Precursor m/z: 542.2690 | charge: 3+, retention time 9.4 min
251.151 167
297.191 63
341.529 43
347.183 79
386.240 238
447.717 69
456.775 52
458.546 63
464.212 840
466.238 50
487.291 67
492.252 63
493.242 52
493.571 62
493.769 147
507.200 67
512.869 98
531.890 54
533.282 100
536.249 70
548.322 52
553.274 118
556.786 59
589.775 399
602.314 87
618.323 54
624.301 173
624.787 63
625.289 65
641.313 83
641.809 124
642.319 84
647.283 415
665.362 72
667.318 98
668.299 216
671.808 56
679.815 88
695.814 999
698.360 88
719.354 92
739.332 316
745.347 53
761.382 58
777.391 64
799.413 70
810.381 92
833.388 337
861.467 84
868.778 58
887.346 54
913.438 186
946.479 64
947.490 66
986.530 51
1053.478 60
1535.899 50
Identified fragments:
| m/z | ion |
|---|---|
| 466.238 | y3 |
| 553.274 | y4 |
| 668.299 | y5 |
| 739.332 | y6 |
| 810.381 | y7 |
| 1053.478 | y9 |
| 641.809 | y11 2+ |
| 698.360 | y12 2+ |
| 777.391 | y14 2+ |
| 536.249 | y4-NH3 |
ID: AGTITKDQAAN[+0.9840]SQYR
How sure: 0.98
Other candidates: none in contention
Mods: deamidation on N11
Formula: C67H109N21O26
Error: -0.1 ppm
Explained intensity: 16%
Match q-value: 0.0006
Protein match: Protein phosphatase/cyclic nucleotide-binding domain protein (MXAN_4398, Q1D452)
Location: 158-172

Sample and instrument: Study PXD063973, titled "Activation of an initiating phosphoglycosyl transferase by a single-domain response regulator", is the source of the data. The biological material was derived from Myxococcus xanthus DK 1622. The sample: strain: DK1622 background; material: cells. The proteins had been digested by trypsin. The measurements used Orbitrap Exploris 480 as the mass spectrometer and HCD for fragmentation.